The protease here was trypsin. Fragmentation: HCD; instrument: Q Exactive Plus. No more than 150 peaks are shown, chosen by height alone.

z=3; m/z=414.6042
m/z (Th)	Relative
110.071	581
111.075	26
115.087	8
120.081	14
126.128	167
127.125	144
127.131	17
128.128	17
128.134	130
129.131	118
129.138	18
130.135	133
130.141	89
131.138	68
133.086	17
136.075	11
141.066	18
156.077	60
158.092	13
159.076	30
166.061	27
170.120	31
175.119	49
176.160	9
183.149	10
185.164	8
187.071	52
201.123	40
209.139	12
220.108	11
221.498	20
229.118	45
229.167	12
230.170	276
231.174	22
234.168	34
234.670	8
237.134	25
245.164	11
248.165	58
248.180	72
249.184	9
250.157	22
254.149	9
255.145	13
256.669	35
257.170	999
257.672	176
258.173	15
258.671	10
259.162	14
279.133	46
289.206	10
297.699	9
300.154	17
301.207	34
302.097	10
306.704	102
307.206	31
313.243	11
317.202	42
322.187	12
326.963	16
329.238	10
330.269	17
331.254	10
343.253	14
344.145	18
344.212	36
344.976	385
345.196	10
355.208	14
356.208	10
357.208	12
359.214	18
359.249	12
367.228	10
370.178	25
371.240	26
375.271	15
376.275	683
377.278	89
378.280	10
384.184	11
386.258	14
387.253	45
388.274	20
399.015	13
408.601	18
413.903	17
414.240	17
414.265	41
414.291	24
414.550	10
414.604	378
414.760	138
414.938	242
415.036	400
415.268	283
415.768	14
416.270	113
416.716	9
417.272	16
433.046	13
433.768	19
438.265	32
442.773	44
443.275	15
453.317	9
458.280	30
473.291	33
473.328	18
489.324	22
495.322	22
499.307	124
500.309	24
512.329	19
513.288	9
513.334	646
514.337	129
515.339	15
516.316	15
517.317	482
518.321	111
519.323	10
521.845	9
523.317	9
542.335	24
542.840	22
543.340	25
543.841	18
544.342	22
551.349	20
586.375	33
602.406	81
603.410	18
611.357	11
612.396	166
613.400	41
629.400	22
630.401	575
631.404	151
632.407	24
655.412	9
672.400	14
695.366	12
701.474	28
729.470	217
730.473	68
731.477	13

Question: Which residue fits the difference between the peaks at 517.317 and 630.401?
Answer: The match is leucine or isoleucine (L/I): gap 113.084, residue mass 113.084.

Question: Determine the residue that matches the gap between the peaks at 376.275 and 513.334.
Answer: The peaks are 137.059 apart, matching histidine (H) with residue mass 137.059.

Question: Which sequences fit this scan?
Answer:
1) [+229.1629]-SVTLVHK[+229.1629] (probable, 95%)

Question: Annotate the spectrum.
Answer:
| m/z | ion |
|---|---|
| 110.071 | immonium H |
| 111.075 | immonium H isotope |
| 126.128 | reporter ion |
| 127.125 | reporter ion |
| 127.131 | reporter ion |
| 128.128 | reporter ion |
| 128.134 | reporter ion |
| 129.131 | reporter ion |
| 129.138 | reporter ion |
| 130.135 | reporter ion |
| 130.141 | reporter ion |
| 131.138 | reporter ion |
| 201.123 | VT internal |
| 209.139 | VH-CO internal |
| 230.170 | tag ion |
| 231.174 | tag ion isotope |
| 237.134 | VH internal |
| 257.170 | y2 2+ |
| 257.672 | y2 2+ isotope |
| 258.173 | y2 2+ 2nd isotope |
| 289.206 | a1 |
| 306.704 | y3 2+ |
| 307.206 | y3 2+ isotope |
| 317.202 | b1 |
| 359.249 | y1-NH3 |
| 376.275 | y1 |
| 377.278 | y1 isotope |
| 378.280 | y1 2nd isotope |
| 388.274 | a2 |
| 408.601 | precursor-H2O 3+ |
| 414.604 | precursor 3+ |
| 414.938 | precursor 3+ isotope |
| 415.268 | precursor 3+ 2nd isotope |
| 433.768 | b6 2+ |
| 489.324 | a3 |
| 495.322 | y2-H2O |
| 499.307 | b3-H2O |
| 500.309 | b3-H2O isotope |
| 513.334 | y2 |
| 514.337 | y2 isotope |
| 515.339 | y2 2nd isotope |
| 517.317 | b3 |
| 518.321 | b3 isotope |
| 519.323 | b3 2nd isotope |
| 602.406 | a4 |
| 603.410 | a4 isotope |
| 612.396 | y3 |
| 613.400 | y3 isotope |
| 630.401 | b4 |
| 631.404 | b4 isotope |
| 632.407 | b4 2nd isotope |
| 701.474 | a5 |
| 729.470 | b5 |
| 730.473 | b5 isotope |
| 731.477 | b5 2nd isotope |

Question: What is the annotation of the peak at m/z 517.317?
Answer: m/z 517.317: b3, the first 3 residues (SVT), charge 1+.

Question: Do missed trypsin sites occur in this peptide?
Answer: No site was missed.

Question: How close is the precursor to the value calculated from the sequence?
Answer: The error is -0.1 ppm, given a calculated m/z of 414.6042.